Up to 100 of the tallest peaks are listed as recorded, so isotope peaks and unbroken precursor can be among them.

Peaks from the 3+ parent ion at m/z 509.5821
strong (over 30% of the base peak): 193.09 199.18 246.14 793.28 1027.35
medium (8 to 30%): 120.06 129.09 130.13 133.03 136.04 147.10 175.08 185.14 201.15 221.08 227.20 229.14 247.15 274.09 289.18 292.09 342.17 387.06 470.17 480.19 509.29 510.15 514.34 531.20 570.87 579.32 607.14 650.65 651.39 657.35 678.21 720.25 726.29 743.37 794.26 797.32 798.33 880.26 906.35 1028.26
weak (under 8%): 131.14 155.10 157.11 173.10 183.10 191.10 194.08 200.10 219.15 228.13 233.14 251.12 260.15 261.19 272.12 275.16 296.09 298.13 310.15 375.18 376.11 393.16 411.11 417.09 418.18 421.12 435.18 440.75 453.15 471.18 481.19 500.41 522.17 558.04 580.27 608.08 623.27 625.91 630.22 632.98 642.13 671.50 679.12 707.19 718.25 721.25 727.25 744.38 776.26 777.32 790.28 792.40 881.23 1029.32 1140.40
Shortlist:
#1 LLC(cam)IFC(cam)LHC(cam)YK, 99%
Modifications: carbamidomethylation on C3, carbamidomethylation on C6 and carbamidomethylation on C9
Calculated mass: 1525.7244 Da
Error: +0.1 ppm
Share of listed intensity explained: 34%
Bond coverage: 10 of 10
Annotated peaks: [(147.10, "y1"), (310.15, "y2"), (470.17, "y3"), (607.14, "y4"), (720.25, "y5"), (880.26, "y6"), (440.75, "y6++"), (1027.35, "y7"), (514.34, "y7++"), (1140.40, "y8"), (570.87, "y8++"), (650.65, "y9++"), (707.19, "y10++"), (227.20, "b2"), (387.06, "b3"), (129.09, "y1-H2O"), (292.09, "y2-H2O"), (199.18, "a2"), (120.06, "Imm-F"), (136.04, "Imm-Y"), (471.18, "y3 iso1"), (608.08, "y4 iso1"), (721.25, "y5 iso1"), (881.23, "y6 iso1"), (1028.26, "y7 iso1")]

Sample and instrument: Species listed for the study: Drosophila melanogaster and Homo sapiens. Proteins were digested with trypsin. Acquired on Orbitrap Fusion. Fragments were measured at unit resolution, so match them within 0.5 m/z.